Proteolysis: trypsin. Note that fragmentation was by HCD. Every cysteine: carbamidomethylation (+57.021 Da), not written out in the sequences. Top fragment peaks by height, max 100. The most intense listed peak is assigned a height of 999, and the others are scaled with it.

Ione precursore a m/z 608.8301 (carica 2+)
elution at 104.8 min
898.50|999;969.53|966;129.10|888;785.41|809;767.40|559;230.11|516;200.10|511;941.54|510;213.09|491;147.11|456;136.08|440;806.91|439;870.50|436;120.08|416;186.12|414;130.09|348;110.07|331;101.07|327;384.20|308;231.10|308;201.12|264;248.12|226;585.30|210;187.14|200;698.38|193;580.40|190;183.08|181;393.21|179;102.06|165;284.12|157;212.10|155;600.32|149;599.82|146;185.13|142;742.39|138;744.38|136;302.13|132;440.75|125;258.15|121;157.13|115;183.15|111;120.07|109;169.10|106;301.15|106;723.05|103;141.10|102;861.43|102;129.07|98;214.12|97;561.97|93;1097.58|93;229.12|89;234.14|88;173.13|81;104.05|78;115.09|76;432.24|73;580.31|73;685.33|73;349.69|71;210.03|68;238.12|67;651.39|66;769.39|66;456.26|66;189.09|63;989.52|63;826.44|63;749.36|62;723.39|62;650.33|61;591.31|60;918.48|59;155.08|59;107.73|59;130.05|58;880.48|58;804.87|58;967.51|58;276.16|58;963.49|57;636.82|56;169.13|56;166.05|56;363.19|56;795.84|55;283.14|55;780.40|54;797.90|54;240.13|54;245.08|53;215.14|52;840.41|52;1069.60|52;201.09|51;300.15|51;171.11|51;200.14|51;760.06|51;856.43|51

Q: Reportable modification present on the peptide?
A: No, none.

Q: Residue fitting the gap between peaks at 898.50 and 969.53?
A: Gap 71.03: alanine (A), residue mass 71.04.

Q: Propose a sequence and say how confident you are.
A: RGLEELSLAQT - confident

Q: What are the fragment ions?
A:
101.07 → Imm-Q
102.06 → y1-H2O
120.07 → y1
230.11 → y2-H2O
231.10 → y2-NH3
248.12 → y2
300.15 → int. GLE
301.15 → y3-H2O
302.13 → y3-NH3
349.69 → b6++
384.20 → b7-H2O++
393.21 → b7++
440.75 → b8-H2O++
456.26 → b4
585.30 → b5
599.82 → parent-H2O++
600.32 → parent-NH3++
698.38 → b6
767.40 → b7-H2O
785.41 → b7
870.50 → a8
880.48 → b8-H2O
898.50 → b8
941.54 → a9
969.53 → b9

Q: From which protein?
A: H(+)/Cl(-) exchange transporter 7 (CLCN7, P51798), residues 795 to 805.

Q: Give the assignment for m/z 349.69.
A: The ion observed at m/z 349.69 is b6++. It represents the first 6 residues (RGLEEL), charge 2+.

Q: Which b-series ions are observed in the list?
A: b4, b5, b6, b7, b8 and b9.

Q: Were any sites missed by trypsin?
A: missed=1; after R1.